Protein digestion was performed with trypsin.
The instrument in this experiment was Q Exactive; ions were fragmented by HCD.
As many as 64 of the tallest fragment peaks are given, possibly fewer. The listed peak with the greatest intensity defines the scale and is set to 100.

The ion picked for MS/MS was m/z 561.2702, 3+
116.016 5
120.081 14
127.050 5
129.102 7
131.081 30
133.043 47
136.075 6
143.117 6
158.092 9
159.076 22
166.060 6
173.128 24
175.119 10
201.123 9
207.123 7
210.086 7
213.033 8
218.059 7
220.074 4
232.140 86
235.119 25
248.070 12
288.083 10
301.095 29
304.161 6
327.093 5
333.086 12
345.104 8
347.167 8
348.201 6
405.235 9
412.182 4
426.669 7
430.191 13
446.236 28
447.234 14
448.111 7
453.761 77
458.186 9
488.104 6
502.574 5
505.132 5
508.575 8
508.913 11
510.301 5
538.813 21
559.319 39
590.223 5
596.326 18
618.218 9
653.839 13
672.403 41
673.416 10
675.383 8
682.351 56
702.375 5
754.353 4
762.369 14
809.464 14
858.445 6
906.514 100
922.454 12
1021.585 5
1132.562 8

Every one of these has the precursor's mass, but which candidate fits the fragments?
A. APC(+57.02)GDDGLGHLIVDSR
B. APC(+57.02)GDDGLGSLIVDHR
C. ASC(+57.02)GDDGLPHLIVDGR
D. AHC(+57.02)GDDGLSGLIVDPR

Option C. b and y ions that find a matching peak: 2 for A, 2 for B, 17 for C and 2 for D.

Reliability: secure, 99%
Fragment annotation:
131.08  a2
133.04  immonium C(cam)
158.09  y1-NH3
159.08  b2
175.12  y1
207.12  internal-PH-CO
218.06  internal-C(+57.02)G
220.07  internal-SC(+57.02)-CO
232.14  y2
235.12  internal-PH
248.07  internal-SC(+57.02)
288.08  internal-GDD
301.10  b3-H2O
333.09  internal-C(+57.02)GD
345.10  internal-GDDG
347.17  y3
348.20  internal-LPH
405.24  y7++
446.24  y4
448.11  internal-C(+57.02)GDD
453.76  y8++
510.30  y9++
538.81  y10++
559.32  y5
596.33  y11++
653.84  y12++
672.40  y6
675.38  internal-PHLIVD
682.35  y13++
762.37  y14++
809.46  y7
906.51  y8